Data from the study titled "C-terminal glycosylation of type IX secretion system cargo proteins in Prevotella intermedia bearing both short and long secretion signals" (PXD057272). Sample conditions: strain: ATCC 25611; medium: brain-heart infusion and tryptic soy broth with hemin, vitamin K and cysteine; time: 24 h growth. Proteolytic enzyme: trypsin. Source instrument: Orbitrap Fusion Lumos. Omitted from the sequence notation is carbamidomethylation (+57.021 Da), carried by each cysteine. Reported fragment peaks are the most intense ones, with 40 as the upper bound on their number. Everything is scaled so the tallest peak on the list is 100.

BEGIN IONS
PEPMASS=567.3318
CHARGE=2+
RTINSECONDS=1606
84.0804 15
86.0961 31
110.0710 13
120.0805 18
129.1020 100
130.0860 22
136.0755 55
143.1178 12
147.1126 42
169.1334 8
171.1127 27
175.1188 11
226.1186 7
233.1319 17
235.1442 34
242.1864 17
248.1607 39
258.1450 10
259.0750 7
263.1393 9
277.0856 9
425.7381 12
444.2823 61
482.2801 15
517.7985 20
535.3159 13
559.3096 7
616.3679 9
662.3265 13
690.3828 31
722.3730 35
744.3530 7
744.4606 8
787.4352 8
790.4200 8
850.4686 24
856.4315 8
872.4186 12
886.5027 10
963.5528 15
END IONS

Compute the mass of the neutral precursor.
1132.649 Da = 2 × (m/z − 1.00728).

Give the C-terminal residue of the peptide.
K, lysine.

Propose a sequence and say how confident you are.
VALKYDPVTK
Est. probability: 99%

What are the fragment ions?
{"84.0804": "imm(K-NH3)", "86.0961": "imm(L/I)", "129.1020": "y1-H2O+", "130.0860": "y1-NH3+", "136.0755": "imm(Y)", "143.1178": "a2+", "147.1126": "y1+", "171.1127": "b2+", "242.1864": "LK internal", "248.1607": "y2+", "425.7381": "y7++", "444.2823": "y4+", "482.2801": "y8++", "517.7985": "y9++", "559.3096": "y5+", "690.3828": "b6+", "722.3730": "y6+", "787.4352": "b7+", "850.4686": "y7+", "886.5027": "b8+", "963.5528": "y8+"}

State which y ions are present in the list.
y1, y2, y4, y5, y6, y7, y8 and y9.